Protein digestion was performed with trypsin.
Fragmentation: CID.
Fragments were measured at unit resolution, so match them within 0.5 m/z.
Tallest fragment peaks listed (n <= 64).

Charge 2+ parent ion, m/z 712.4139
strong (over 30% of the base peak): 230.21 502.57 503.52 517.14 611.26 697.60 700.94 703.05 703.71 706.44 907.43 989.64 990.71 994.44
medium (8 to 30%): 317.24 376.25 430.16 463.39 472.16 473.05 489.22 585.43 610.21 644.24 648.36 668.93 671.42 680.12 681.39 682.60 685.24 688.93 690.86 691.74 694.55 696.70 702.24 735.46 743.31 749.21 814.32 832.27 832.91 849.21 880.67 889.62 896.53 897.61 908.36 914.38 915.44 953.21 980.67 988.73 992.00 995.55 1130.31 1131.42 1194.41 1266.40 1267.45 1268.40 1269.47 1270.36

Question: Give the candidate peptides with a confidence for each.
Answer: (+229.16)-SLSPEAFSK(+229.16)
Conf.: confident, 99%
Other candidates: none in contention

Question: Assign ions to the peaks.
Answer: 317.24 b1; 376.25 y1; 430.16 b2; 463.39 y2; 489.22 a3; 517.14 b3; 610.21 y3; 681.39 y4; 703.71 precursor-18^2+; 743.31 b5; 814.32 b6; 907.43 y6; 908.36 y6 iso1; 994.44 y7; 995.55 y7 iso1